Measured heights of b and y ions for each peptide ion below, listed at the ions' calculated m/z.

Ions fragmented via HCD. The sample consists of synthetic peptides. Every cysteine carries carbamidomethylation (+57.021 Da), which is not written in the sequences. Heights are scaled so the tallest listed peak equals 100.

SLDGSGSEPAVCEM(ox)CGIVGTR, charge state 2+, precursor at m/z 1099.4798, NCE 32
(175.12,8.0) <y1>
(201.12,7.0) <b2>
(276.17,4.0) <y2>
(316.15,5.0) <b3>
(333.19,47.0) <y3>
(373.17,2.0) <b4>
(432.26,30.0) <y4>
(460.20,4.0) <b5>
(517.23,5.0) <b6>
(545.34,2.0) <y5>
(599.75,1.0) <y10²⁺>
(602.36,13.0) <y6>
(604.26,5.0) <b7>
(649.29,4.0) <y11²⁺>
(733.33,52.0) <y13²⁺>
(762.39,13.0) <y7>
(901.39,5.0) <b10>
(909.43,11.0) <y8>
(1000.46,7.0) <b11>
(1038.47,15.0) <y9>
(1198.50,62.0) <y10>
(1297.57,22.0) <y11>
(1368.61,6.0) <y12>
(1465.66,100.0) <y13>
(1594.70,7.0) <y14>
(1681.73,2.0) <y15>
(1738.76,2.0) <y16>

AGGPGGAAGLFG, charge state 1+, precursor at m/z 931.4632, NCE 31
(223.11,22.0) <y2>
(283.14,35.0) <b4>
(340.16,35.0) <b5>
(397.18,87.0) <b6>
(468.22,100.0) <b7>
(539.26,41.0) <b8>
(596.28,42.0) <b9>
(709.36,49.0) <b10>
(746.38,43.0) <y9>
(803.40,20.0) <y10>

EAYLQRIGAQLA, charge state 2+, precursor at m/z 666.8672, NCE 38
(201.09,100.0) <b2>
(203.14,57.0) <y2>
(331.20,3.0) <y3>
(364.15,45.0) <b3>
(402.23,2.0) <y4>
(466.25,3.0) <b8²⁺>
(477.23,6.0) <b4>
(572.34,2.0) <y6>
(605.29,2.0) <b5>
(728.44,46.0) <y7>
(761.39,42.0) <b6>
(856.50,86.0) <y8>
(874.48,11.0) <b7>
(931.50,22.0) <b8>
(969.58,71.0) <y9>
(1002.54,42.0) <b9>
(1130.60,49.0) <b10>
(1132.65,33.0) <y10>
(1203.68,4.0) <y11>

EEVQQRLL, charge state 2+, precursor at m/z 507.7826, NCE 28
(132.10,11.0) <y1>
(245.19,8.0) <y2>
(259.09,43.0) <b2>
(329.21,13.0) <y5²⁺>
(358.16,6.0) <b3>
(378.74,19.0) <y6²⁺>
(385.69,4.0) <b6²⁺>
(401.29,34.0) <y3>
(442.24,2.0) <b7²⁺>
(486.22,2.0) <b4>
(529.35,86.0) <y4>
(657.40,100.0) <y5>
(756.47,62.0) <y6>
(770.38,6.0) <b6>
(883.46,3.0) <b7>
(885.52,3.0) <y7>

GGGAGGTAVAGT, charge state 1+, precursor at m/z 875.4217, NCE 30
(243.11,40.0) <b4>
(300.13,23.3) <b5>
(357.15,23.3) <b6>
(458.20,36.7) <b7>
(529.24,100.0) <b8>
(628.30,80.0) <b9>
(699.34,46.7) <b10>
(756.36,20.0) <b11>

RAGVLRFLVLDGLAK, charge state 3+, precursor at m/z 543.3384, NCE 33
(147.11,67.0) <y1>
(218.15,56.0) <y2>
(327.21,14.0) <b6²⁺>
(331.23,3.0) <y3>
(384.24,3.0) <b4>
(388.26,37.0) <y4>
(400.75,2.0) <b7²⁺>
(457.29,5.0) <b8²⁺>
(497.32,2.0) <b5>
(503.28,4.0) <y5>
(506.82,15.0) <b9²⁺>
(563.37,10.0) <b10²⁺>
(616.37,5.0) <y6>
(620.88,100.0) <b11²⁺>
(649.39,87.0) <b12²⁺>
(700.93,2.0) <y13²⁺>
(705.93,84.0) <b13²⁺>
(715.43,5.0) <y7>
(736.45,4.0) <y14²⁺>
(741.45,68.0) <b14²⁺>
(828.52,2.0) <y8>
(975.59,2.0) <y9>

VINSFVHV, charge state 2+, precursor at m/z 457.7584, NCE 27
(213.16,28.0) <b2>
(255.15,38.0) <y2>
(327.20,2.0) <b3>
(354.21,9.0) <y3>
(399.22,2.0) <b7²⁺>
(408.22,4.0) <y7²⁺>
(501.28,5.0) <y4>
(588.31,15.0) <y5>
(702.36,100.0) <y6>
(797.43,1.0) <b7>
(815.44,17.0) <y7>

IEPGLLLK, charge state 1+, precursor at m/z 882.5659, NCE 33
(147.11,4.0) <y1>
(243.13,4.0) <b2>
(260.20,5.0) <y2>
(373.28,14.0) <y3>
(397.21,5.0) <b4>
(486.36,3.0) <y4>
(510.29,13.0) <b5>
(543.39,3.0) <y5>
(623.38,17.0) <b6>
(640.44,100.0) <y6>
(736.46,6.0) <b7>
(769.48,4.0) <y7>

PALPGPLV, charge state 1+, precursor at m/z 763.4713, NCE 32
(169.10,7.0) <b2>
(282.18,6.0) <b3>
(328.22,21.0) <y3>
(379.23,3.0) <b4>
(385.24,9.0) <y4>
(436.26,3.0) <b5>
(482.30,100.0) <y5>
(533.31,2.0) <b6>
(595.38,12.0) <y6>
(646.39,3.0) <b7>

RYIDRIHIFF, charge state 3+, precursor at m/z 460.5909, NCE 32
(166.09,11.0) <y1>
(313.15,9.0) <y2>
(352.70,6.0) <b5²⁺>
(409.24,3.0) <b6²⁺>
(477.77,100.0) <b7²⁺>
(534.31,26.0) <b8²⁺>
(548.28,5.0) <b4>
(607.84,7.0) <b9²⁺>

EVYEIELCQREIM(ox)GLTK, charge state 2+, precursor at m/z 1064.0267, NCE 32
(147.11,35.0) <y1>
(229.12,70.0) <b2>
(248.16,100.0) <y2>
(361.24,16.7) <y3>
(392.18,50.0) <b3>
(418.27,60.0) <y4>
(521.22,100.0) <b4>
(565.30,30.0) <y5>
(634.31,35.0) <b5>
(660.82,5.0) <b10²⁺>
(678.39,10.0) <y6>
(682.85,10.0) <y11²⁺>
(725.34,15.0) <b11²⁺>
(747.38,16.7) <y12²⁺>
(763.35,31.7) <b6>
(803.92,28.3) <y13²⁺>
(807.43,6.7) <y7>
(855.40,6.7) <b13²⁺>
(868.44,20.0) <y14²⁺>
(876.43,8.3) <b7>
(883.91,10.0) <b14²⁺>
(940.45,6.7) <b15²⁺>
(949.97,50.0) <y15²⁺>
(963.53,11.7) <y8>
(990.97,5.0) <b16²⁺>
(999.51,8.3) <y16²⁺>
(1091.59,15.0) <y9>
(1251.62,38.3) <y10>
(1320.63,13.3) <b10>
(1364.70,33.3) <y11>
(1449.67,31.7) <b11>
(1493.75,48.3) <y12>
(1562.75,38.3) <b12>
(1606.83,21.7) <y13>
(1709.79,13.3) <b13>
(1735.87,11.7) <y14>
(1766.81,6.7) <b14>
(1879.89,16.7) <b15>
(1898.94,8.3) <y15>
(1980.94,3.3) <b16>